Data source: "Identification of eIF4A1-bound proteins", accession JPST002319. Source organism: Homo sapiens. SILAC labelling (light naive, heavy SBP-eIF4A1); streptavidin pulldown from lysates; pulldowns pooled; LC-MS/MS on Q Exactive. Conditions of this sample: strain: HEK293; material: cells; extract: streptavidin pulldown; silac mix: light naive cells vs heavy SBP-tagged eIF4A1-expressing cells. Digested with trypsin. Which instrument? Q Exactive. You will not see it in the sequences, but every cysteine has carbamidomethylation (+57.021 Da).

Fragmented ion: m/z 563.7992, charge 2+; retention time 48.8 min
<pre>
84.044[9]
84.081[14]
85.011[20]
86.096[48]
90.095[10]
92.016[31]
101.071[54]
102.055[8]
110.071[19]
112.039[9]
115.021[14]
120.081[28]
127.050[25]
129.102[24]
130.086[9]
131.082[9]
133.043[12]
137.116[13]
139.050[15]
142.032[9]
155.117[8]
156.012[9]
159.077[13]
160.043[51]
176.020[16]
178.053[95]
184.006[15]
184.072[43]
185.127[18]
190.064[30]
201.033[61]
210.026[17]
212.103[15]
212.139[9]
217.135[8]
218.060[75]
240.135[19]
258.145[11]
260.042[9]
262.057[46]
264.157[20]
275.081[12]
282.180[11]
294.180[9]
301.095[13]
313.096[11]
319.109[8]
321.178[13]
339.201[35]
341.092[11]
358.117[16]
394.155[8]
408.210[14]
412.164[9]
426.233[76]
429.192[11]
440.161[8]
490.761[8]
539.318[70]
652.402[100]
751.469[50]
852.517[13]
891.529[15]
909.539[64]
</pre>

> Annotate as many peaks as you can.
185.127: y1, 282.180: y2, 339.201: y3, 426.233: y4, 539.318: y5, 652.402: y6, 751.469: y7, 852.517: y8, 909.539: y9, 218.060: b2, 275.081: b3, 891.529: y9-18, 358.117: b4-18, 190.064: a2, 131.082: internal-GT-28, 159.077: internal-GT, 240.135: internal-GTV-18, 258.145: internal-GTV, 301.095: internal-CGT-18, 319.109: internal-CGT, 86.096: Imm-L/I, 133.043: Imm-C(cam)

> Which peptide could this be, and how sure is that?
GCGTVLLSGPR[+10.0083]
How sure: 99%
Could also be: none